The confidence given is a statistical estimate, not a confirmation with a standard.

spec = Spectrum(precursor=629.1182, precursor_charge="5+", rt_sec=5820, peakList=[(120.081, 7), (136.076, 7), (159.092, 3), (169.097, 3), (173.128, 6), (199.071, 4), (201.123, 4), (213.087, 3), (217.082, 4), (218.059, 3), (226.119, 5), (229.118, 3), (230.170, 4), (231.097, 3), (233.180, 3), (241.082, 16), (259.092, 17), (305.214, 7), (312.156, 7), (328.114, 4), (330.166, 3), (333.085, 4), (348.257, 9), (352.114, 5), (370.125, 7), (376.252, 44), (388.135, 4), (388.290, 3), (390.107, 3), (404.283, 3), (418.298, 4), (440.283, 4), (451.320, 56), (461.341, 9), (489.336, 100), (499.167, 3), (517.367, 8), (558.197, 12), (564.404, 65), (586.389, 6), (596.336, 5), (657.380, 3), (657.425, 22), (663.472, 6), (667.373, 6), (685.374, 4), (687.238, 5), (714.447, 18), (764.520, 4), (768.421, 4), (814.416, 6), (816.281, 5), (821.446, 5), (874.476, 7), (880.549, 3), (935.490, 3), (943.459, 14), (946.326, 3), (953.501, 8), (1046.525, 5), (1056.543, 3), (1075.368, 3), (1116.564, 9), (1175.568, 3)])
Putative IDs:
* [TMTpro]-AIPAGC[Carbamidomethyl]GDEEEEEEESILDTVLK[TMTpro] (confidence 0.99)
Theoretical neutral mass: 3140.5568 Da; Precursor mass error: -0.7 ppm; Explained intensity: 76%; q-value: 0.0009; From protein: Complexin-2 (Cplx2, P84087); Residues: 100-122; Protein's organism: Rattus norvegicus; Residues the ladder does not order: G7-D8, E10-D19
Peaks accounted for:
mz,ion
489.34,b_2
564.40,y_2
451.32,y_1
376.25,b_1
657.43,b_4
714.45,b_5
259.09,int EE
241.08,int EE-H2O
558.20,int PAGC[Carbamidomethyl]GD
348.26,a_1
461.34,a_2
874.48,b_6
312.16,int ESI-H2O
305.21,intact tag
370.13,int EEE-H2O
586.39,b_3
173.13,int SI-CO
663.47,y_3
226.12,int PAG
1046.53,b_8
764.52,y_4
388.14,int EEE
199.07,int ES-H2O
201.12,int SI
217.08,int ES
333.09,int C[Carbamidomethyl]GD
330.17,int ESI
1175.57,b_9
229.12,int LD
390.11,int GC[Carbamidomethyl]GD
169.10,int PA
231.10,int EE-CO
218.06,int GC[Carbamidomethyl]

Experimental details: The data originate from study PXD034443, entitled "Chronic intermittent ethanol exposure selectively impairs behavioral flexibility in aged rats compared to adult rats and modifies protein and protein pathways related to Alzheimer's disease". The sample was taken from Rattus norvegicus. Sample conditions: material: hippocampus; time: aged (70 weeks old at start); tmt mix: ethanol gavage and water gavage rats; fraction: 14. For digestion, trypsin was used. The data come from Q Exactive HF.